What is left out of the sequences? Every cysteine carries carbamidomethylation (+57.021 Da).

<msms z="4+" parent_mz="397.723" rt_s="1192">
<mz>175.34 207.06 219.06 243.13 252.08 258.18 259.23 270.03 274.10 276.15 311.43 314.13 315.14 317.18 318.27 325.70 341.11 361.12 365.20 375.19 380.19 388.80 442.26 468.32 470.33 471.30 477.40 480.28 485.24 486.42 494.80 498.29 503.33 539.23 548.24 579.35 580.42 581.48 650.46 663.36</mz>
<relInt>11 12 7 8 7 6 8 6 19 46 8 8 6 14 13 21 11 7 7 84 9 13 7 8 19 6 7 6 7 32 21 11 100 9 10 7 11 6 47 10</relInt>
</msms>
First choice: RLAEIQELHHSVR
Probability: 0.99
Close rivals: none
Mods: none; Elemental formula: C68H114N24O20; Calculated mass: 1586.8641 Da; Intensity explained: 44%; Backbone bonds with an ion: 10 of 12; Order not fixed by the main ion series: R1-L2, Q6-E7
Fragment assignments: 175.34: y1; 274.10: y2; 361.12: y3; 498.29: y4; 375.19: y6++; 503.33: y8++; 270.03: b2; 341.11: b3; 470.33: b4; 477.40: b8++; 480.28: y4-H2O; 471.30: b4 13C

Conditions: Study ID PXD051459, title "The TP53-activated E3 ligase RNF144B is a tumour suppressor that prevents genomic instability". Sample species: Mus musculus. Sample conditions: material: oncogene-expressing (E1A, HRas G12V) mouse embryonic fibroblasts; genotype: control shRNA (Renilla); medium: DMEM with 10% FBS. The enzyme used for digestion was trypsin. Precursors were fragmented using HCD; instrument: Orbitrap Eclipse. Fragment tolerance: 0.5 m/z.